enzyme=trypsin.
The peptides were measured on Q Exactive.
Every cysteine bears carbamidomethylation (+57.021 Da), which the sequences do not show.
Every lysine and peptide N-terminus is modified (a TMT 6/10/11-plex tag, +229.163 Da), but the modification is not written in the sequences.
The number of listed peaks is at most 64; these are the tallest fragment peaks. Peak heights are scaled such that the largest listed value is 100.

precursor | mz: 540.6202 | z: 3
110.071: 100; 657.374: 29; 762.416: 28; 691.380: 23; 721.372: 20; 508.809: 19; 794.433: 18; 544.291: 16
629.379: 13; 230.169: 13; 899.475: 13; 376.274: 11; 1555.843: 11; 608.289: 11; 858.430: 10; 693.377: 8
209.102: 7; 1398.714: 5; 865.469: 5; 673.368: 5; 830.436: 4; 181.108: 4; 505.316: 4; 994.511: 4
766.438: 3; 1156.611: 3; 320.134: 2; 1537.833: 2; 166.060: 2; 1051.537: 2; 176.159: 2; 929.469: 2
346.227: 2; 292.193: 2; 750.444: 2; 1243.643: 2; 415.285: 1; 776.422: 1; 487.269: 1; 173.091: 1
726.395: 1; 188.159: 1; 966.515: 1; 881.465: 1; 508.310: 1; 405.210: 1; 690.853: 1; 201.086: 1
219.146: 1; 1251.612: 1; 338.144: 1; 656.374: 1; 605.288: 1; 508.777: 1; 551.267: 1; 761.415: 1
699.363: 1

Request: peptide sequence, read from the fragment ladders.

Taking the precursor at m/z 540.6202 with its charge of 3+, we get a neutral mass of 1618.839 Da.

The y ions, taken from the C-terminus, build up from water plus a proton (19.018):
y1 376.274: +357.256 = K(+229.16)
y2 505.316: +129.042 = E
y? 691.380: +186.064 = possibly W, or A + D, or E + G
y? 762.416: +71.036 = A
y? 899.475: +137.059 = H
y? 1156.611: +257.136 = possibly A + W, or R + T
y? 1243.643: +87.032 = S
Last y ion to whole peptide (MH+): 376.20 = M(+15.99) with the terminal +229.16

The b series goes from the N-terminus, and its starting value is a proton (1.007):
b? 551.267: +550.260 = an unassigned stretch
b? 608.289: +57.022 = G
b? 721.372: +113.083 = L/I
b? 858.430: +137.058 = H
b? 929.469: +71.039 = A

From b 551.267, y 1156.611 and the neutral mass: 87.02 = S

That gives M(ox)SSGLHA<186.064>EK; these steps do not settle the rest. Read L as L or I.

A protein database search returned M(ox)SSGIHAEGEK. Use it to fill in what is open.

EG accounts for the 186.064 gap (calc. 186.064).
Calculated mass 1618.839 Da; observed 1618.839 Da.

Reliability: confident
Ions assigned: 376.274 y(1), 505.316 y(2), 691.380 y(4), 762.416 y(5), 899.475 y(6), 1156.611 y(9), 1243.643 y(10), 551.267 b(3), 608.289 b(4), 721.372 b(5), 858.430 b(6), 929.469 b(7), 673.368 y(4)-H2O, 881.465 y(6)-H2O, 487.269 b(3)-CH4SO, 544.291 b(4)-CH4SO, 657.374 b(5)-CH4SO, 794.433 b(6)-CH4SO, 865.469 b(7)-CH4SO, 994.511 b(8)-CH4SO, 1051.537 b(9)-CH4SO, 693.377 a(5), 830.436 a(6), 173.091 internal AE-CO, 181.108 internal HA-CO, 201.086 internal AE, 209.102 internal HA, 320.134 internal HAE-H2O, 338.144 internal HAE, 110.071 imm(H), 230.169 cleaved tag